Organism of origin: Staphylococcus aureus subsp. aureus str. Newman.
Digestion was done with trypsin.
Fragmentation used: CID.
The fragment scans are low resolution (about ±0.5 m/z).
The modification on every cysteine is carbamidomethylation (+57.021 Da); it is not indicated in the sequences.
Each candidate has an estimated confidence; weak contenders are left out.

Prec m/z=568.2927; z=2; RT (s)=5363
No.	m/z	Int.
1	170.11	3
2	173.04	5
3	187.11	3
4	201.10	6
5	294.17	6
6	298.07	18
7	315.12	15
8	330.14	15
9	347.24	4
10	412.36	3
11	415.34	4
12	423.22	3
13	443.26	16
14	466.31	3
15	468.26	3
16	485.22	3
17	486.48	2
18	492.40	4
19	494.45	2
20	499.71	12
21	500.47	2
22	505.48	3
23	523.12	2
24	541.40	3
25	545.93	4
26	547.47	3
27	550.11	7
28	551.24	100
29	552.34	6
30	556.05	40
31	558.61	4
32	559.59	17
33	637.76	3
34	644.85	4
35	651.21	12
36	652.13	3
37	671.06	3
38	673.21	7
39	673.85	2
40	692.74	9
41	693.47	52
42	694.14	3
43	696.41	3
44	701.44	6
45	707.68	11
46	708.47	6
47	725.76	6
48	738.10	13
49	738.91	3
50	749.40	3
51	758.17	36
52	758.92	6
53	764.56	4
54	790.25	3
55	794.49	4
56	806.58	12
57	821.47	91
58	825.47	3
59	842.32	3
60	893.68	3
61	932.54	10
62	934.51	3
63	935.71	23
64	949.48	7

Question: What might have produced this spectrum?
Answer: {"WQGLVEEFK": "near certain, 99%"}

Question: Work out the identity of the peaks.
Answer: 294.17 -> y2, 423.22 -> y3, 651.21 -> y5, 821.47 -> y7, 949.48 -> y8, 315.12 -> b2, 485.22 -> b4, 842.32 -> b7, 932.54 -> y8-NH3, 298.07 -> b2-NH3, 468.26 -> b4-NH3, 696.41 -> b6-NH3, 559.59 -> parent-H2O++, 652.13 -> y5 13C

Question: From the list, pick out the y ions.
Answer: y2, y3, y5, y7 and y8.

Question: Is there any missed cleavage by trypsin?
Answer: None were missed.

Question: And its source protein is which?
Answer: Threonine synthase (thrC, A0A0H3KG89), residues 4 to 12.

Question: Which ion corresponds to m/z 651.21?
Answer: m/z 651.21: y5, the last 5 residues (VEEFK), charge 1+.